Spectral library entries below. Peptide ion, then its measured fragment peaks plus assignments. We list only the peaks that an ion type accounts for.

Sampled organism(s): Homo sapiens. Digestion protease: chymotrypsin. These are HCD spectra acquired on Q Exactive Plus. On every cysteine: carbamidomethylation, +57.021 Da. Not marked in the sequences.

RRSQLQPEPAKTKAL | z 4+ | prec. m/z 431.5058
101.071 (65) = imm Q
102.055 (44) = imm E
132.102 (128) = y1
321.197 (70) = b5++
331.234 (38) = y3
364.738 (175) = y7++
376.713 (56) = b6-NH3++
385.225 (999) = b6++
427.251 (50) = p-NH3++++
498.272 (471) = b8++
507.626 (48) = b13+++
531.304 (51) = b14+++
531.639 (67) = b14+++ isotope
560.378 (72) = y5
582.315 (60) = b10++
597.368 (49) = int PAKTKA
646.362 (44) = b11++
728.467 (138) = y7
Probability: 99%

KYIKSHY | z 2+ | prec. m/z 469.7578
110.072 (714) = imm H
136.076 (935) = imm Y
319.140 (636) = y2
379.224 (242) = b6++
388.224 (512) = b3-NH3
406.172 (451) = y3
460.757 (292) = p-H2O++
534.262 (331) = y4
647.349 (999) = y5
810.408 (810) = y6
Probability: 99%

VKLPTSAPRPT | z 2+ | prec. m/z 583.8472
102.055 (49) = y1-H2O
199.108 (41) = y2-H2O
228.171 (292) = b2
242.186 (28) = int KL
270.181 (294) = b5++
323.243 (105) = b3-H2O
341.254 (278) = b3
413.724 (178) = y8++
470.270 (143) = y4
541.310 (37) = y5
628.339 (64) = y6
729.388 (63) = y7
809.414 (36) = y8-NH3
826.440 (999) = y8
939.525 (251) = y9
Probability: 99%

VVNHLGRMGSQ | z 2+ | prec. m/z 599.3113
110.072 (472) = imm H
130.049 (83) = y1-NH3
147.076 (173) = y1
171.149 (488) = a2
199.144 (247) = b2
224.114 (109) = int NH-CO
234.107 (57) = y2
251.150 (60) = int HL
252.108 (271) = int NH
313.185 (82) = b3
365.191 (119) = int NHL
422.251 (240) = a4
433.221 (59) = b4-NH3
443.222 (502) = y8++
450.245 (196) = b4
491.730 (204) = y9-NH3++
500.242 (500) = y9++
526.272 (82) = b10++
535.337 (90) = a5
541.266 (57) = y10-NH3++
549.780 (223) = y10++
563.324 (168) = b5
578.266 (85) = y5
590.305 (62) = p-H2O++
590.802 (353) = p-NH3++
635.293 (999) = y6
748.377 (860) = y7
776.449 (58) = b7
885.433 (439) = y8
999.476 (541) = y9
Probability: 99%